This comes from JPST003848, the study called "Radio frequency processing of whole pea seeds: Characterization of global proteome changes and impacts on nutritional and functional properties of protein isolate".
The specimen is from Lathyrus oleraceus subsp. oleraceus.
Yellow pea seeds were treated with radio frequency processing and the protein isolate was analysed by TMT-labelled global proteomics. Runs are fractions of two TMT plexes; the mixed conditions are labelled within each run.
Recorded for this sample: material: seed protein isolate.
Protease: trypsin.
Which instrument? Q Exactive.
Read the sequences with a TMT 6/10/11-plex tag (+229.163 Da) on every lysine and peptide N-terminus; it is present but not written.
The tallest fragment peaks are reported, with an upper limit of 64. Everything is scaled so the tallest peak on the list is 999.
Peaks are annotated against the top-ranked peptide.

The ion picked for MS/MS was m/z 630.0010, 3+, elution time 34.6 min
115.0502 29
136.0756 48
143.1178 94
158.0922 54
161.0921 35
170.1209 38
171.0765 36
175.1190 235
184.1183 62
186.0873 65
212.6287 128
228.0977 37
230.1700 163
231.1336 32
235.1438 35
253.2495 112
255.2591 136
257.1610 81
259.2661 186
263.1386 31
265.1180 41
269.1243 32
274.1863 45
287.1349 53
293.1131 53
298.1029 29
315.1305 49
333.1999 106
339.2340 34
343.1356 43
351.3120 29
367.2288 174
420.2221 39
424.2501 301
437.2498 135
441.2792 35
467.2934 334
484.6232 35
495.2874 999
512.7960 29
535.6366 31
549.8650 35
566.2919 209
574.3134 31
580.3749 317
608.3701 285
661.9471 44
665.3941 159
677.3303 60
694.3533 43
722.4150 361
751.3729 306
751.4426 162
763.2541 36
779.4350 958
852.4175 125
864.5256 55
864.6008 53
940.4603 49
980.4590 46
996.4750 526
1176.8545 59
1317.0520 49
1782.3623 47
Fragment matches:
175.12 → y1 +R
274.19 → y2 +V
437.25 → y3 +Y
566.29 → y4 +E
694.35 → y5 +Q
751.37 → y6 +G
852.42 → y7 +T
996.48 → y9 +GS
367.23 → b1 +H
184.12 → b1++
424.25 → b2 +G
212.63 → b2++
495.29 → b3 +A
608.37 → b4 +I
665.39 → b5 +G
333.20 → b5++
722.42 → b6 +G
779.44 → b7 +G
158.09 → y1-NH3
257.16 → y2-NH3
420.22 → y3-NH3
677.33 → y5-NH3
339.23 → a1
467.29 → a3
580.37 → a4
751.44 → a7
115.05 → int. GG
186.09 → int. GQ
235.14 → int. YV-CO
263.14 → int. YV
265.12 → int. EY-CO
269.12 → int. TGQ-H2O
287.13 → int. TGQ
293.11 → int. EY
315.13 → int. GQE
136.08 → imm. Y
230.17 → tag ion
Peptide: HGAIGGGIGSTGQEYVR (prob. 99%)
Molecular formula: C78[13C]4H131N24[15N]O26
Calculated mass: 1886.9802 Da
Share of listed intensity explained: 83%
Cleavages seen: 15 of 16
Source protein: Dehydrin (KIW84_011009, A0A9D4YMF5)
Organism: Pisum sativum
Precursor neutral mass: 1886.981 Da